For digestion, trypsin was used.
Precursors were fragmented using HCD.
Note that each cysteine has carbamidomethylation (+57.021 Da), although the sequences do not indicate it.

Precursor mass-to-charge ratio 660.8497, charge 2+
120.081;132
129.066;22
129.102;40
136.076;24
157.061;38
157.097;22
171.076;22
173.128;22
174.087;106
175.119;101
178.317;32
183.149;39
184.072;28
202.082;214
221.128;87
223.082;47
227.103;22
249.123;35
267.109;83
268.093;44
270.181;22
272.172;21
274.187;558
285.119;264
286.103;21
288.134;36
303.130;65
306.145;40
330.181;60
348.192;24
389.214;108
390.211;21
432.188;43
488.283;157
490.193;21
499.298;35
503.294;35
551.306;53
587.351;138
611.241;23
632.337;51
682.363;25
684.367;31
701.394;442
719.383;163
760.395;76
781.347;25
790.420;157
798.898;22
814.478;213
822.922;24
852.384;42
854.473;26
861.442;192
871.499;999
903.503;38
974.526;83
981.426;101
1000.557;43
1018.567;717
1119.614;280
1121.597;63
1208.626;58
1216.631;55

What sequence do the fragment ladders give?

The precursor m/z of 660.8497 at charge 2+ translates to a neutral mass of 1319.685 Da.

y ions in order from the C-terminus, measured from water plus a proton (19.018):
y1 175.119: +156.101 = R
y2 274.187: +99.068 = V
y3 389.214: +115.027 = D
y4 488.283: +99.069 = V
y5 587.351: +99.068 = V
y6 701.394: +114.043 = N
y7 814.478: +113.084 = L/I
y8 871.499: +57.021 = G
y9 1018.567: +147.068 = F
y10 1119.614: +101.047 = T
Delta mass, final y ion to intact peptide (MH+): 201.08 = possibly N + S

The b series is read from the N-terminus and starts from a proton (1.007):
b2 202.082: +201.075 = possibly N + S
b3 303.130: +101.048 = T

Result: <gap 201.075>TFGLNVVDVR, incomplete where a mass is shown. I and L are not distinguished.

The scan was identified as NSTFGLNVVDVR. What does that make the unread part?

NS accounts for the 201.075 gap (calc. 201.075).
Peptide mass: 1319.683 Da (calculated).

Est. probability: 99%
Labelled peaks:
imm F	120.081
a2	174.087
y1	175.119
b2-H2O	184.072
b2	202.082
internal-TF-CO	221.128
internal-TF	249.123
y2	274.187
b3-H2O	285.119
b3-NH3	286.103
internal-TFG-H2O	288.134
b3	303.130
internal-TFG	306.145
y3	389.214
b4-H2O	432.188
y4	488.283
b5-NH3	490.193
y10-H2O 2+	551.306
y5	587.351
y6-NH3	684.367
y6	701.394
y7	814.478
y8-NH3	854.473
y8	871.499
y9-H2O	1000.557
y9	1018.567
y10	1119.614
Probable second peptide in the scan: ADEAHSIGAEPLAGYLNPR, charge 3, m/z 661.00; its peaks: y2 272.172, y4 499.298, b6 611.241, y6 719.383, b8 781.347, y7 790.420, b9 852.384, y8 903.503, b10 981.426